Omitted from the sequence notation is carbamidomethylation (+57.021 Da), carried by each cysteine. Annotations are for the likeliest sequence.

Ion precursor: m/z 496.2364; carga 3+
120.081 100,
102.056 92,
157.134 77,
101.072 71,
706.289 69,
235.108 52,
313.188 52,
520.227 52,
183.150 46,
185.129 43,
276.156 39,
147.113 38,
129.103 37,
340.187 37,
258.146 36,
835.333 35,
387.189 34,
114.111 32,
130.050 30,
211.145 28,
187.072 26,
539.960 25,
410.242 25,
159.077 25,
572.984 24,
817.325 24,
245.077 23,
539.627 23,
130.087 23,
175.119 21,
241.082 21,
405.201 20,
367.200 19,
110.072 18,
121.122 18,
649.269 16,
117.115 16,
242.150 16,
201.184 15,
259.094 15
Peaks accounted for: 147.113 (y1), 276.156 (y2), 405.201 (y3), 520.227 (y4), 649.269 (y5), 706.289 (y6), 835.333 (y7), 185.129 (b2), 313.188 (b3), 410.242 (b4), 129.103 (y1-18), 130.087 (y1-17), 258.146 (y2-18), 387.189 (y3-18), 817.325 (y7-18), 157.134 (a2), 159.077 (EG-28 internal), 183.150 (PL-28 internal), 187.072 (EG internal), 211.145 (PL internal), 241.082 (EE-18 internal), 242.150 (LQ internal), 245.077 (ED internal), 259.094 (EE internal), 340.187 (PLE internal), 101.072 (imm(Q)), 102.056 (imm(E))
Top candidate: ALQPLEEGEDEEK (99%)
Chemical formula: C62H99N15O27 | Calculated mass: 1485.6835 Da | Precursor mass error: +2.6 ppm | Matched intensity: 72% | Bond coverage: 10 of 12 | Protein: Major vault protein (MVP, Q14764) | Species: Homo sapiens | Neutral mass: 1485.687 Da

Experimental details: The sample was taken from Homo sapiens. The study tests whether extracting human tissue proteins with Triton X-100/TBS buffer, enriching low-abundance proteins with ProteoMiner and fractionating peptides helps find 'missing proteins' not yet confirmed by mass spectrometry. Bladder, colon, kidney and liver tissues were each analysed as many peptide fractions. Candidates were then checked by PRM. Sample conditions: material: kidney tissue; method: LC-MS/MS, Q Exactive HF. The peptides result from digestion with trypsin. Fragmentation was carried out by HCD.